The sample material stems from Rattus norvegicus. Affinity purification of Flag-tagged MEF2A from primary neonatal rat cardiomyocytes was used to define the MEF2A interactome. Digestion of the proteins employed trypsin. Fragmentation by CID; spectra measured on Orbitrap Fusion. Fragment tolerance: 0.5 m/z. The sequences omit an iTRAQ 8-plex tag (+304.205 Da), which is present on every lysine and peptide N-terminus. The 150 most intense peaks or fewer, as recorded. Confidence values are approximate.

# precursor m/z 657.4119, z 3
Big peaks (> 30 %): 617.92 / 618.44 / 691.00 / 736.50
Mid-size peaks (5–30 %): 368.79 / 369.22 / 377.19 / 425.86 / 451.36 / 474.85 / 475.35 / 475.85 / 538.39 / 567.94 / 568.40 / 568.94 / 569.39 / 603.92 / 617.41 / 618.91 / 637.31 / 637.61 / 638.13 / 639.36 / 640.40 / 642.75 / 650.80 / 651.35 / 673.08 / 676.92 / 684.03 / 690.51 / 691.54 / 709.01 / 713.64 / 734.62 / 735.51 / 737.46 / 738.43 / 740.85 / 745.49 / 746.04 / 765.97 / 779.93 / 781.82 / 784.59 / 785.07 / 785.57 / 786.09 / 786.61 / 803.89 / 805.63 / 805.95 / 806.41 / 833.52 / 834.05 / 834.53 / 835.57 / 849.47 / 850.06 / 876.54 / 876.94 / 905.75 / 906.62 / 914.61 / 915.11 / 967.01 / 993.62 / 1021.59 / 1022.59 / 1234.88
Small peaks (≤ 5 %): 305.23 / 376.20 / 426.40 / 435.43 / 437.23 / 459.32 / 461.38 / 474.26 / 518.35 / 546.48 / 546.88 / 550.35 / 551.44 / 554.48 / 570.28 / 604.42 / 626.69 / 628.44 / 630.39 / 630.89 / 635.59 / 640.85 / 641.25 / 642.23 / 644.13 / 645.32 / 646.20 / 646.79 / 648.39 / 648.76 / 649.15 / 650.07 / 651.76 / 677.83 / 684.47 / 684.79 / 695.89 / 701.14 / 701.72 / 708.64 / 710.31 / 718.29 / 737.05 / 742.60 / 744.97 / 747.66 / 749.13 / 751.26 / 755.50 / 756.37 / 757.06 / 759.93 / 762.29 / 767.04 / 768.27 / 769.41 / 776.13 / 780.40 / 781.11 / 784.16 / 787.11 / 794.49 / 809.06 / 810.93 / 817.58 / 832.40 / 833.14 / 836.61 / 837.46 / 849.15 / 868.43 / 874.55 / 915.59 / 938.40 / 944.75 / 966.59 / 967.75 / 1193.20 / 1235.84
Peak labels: 451.36 y1 +K, 736.50 y4 +PST, 1021.59 y6 +WV, 617.41 y8^2 +LV, 425.86 b2^2 +KL, 475.35 b3^2 +V, 568.40 b4^2 +W, 1234.88 b5 +V, 833.52 b2-NH3, 1022.59 y6 M+1, 1235.84 b5 M+1
Best hit: KLVWVPSTK - almost certain
Modifications: only the fixed ones
Molecular formula: C72[13C]21H156N21[15N]3O21
Mass error: -17.9 ppm
Cleavages seen: 6 of 8
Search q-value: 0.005
Source protein: Myosin-9 (Myh9, Q62812)
Residues: 30-38
Residues the ladder does not order: P6-T8